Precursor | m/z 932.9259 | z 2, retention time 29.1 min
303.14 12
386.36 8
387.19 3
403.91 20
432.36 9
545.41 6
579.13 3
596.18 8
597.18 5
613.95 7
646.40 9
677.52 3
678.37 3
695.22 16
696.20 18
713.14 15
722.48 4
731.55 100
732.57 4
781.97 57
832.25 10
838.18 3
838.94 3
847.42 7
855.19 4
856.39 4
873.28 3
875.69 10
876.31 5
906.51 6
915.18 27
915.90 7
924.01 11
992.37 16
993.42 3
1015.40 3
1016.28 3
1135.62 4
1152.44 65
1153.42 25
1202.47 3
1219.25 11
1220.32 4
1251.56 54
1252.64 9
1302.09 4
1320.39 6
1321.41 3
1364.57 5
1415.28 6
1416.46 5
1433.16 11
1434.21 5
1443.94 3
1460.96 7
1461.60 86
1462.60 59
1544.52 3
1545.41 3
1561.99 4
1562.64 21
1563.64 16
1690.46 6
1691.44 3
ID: NGMTPIVC[+57.0215]C[+57.0215]GETLEQR
Assignment confidence: confident
Other candidates: nothing close
Modified residues: carbamidomethylation on C8 and carbamidomethylation on C9
Mass error: +5.1 ppm
Source protein: Triosephosphate isomerase (tpiA, A0A2T5IN60)
Position in protein: 119-134
Protein's organism: Trichococcus patagoniensis
Precursor neutral mass: 1863.837 Da
Order not fixed by the main ion series: G10-E11, E14-Q15
Interpreted peaks:
303.14 12 y2 or b3
386.36 8 ?
387.19 3 ?
403.91 20 b4
432.36 9 y3
545.41 6 y4
579.13 3 ?
596.18 8 b6-H2O
597.18 5 ?
613.95 7 ?
646.40 9 y5
677.52 3 ?
678.37 3 ?
695.22 16 b7-H2O
696.20 18 b7-NH3
713.14 15 b7
722.48 4 ?
731.55 100 y12++
732.57 4 ?
781.97 57 y13++
832.25 10 y7
838.18 3 ?
838.94 3 ?
847.42 7 y14++
855.19 4 b8-H2O
856.39 4 ?
873.28 3 b8
875.69 10 y15++
876.31 5 ?
906.51 6 ?
915.18 27 ?
915.90 7 ?
924.01 11 precursor-H2O++
992.37 16 y8
993.42 3 y8 iso1
1015.40 3 b9-H2O
1016.28 3 ?
1135.62 4 ?
1152.44 65 y9
1153.42 25 y9 iso1
1202.47 3 b11-NH3
1219.25 11 b11
1220.32 4 b11 iso1
1251.56 54 y10
1252.64 9 y10 iso1
1302.09 4 ?
1320.39 6 b12
1321.41 3 b12 iso1
1364.57 5 y11
1415.28 6 ?
1416.46 5 ?
1433.16 11 ?
1434.21 5 ?
1443.94 3 ?
1460.96 7 ?
1461.60 86 y12
1462.60 59 y12 iso1
1544.52 3 ?
1545.41 3 ?
1561.99 4 ?
1562.64 21 y13 or b14
1563.64 16 ?
1690.46 6 b15
1691.44 3 b15 iso1

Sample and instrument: The sample comes from Trichococcus patagoniensis. Cells lysed by French press; 40 µg protein run briefly on SDS gel, Coomassie stained, reduced and carbamidomethylated, cut into 4 slices, in-gel trypsin digestion; nanoLC–LTQ-Orbitrap XL MS/MS. Sample details: strain: DSM 18806T; material: cells; treatment: growth at 30 °C; extract: French press lysate, in-gel tryptic digest; fraction: gel slice d. The protease here was trypsin. Fragmentation = CID. Fragment masses are of low resolution, good to about 0.5 m/z.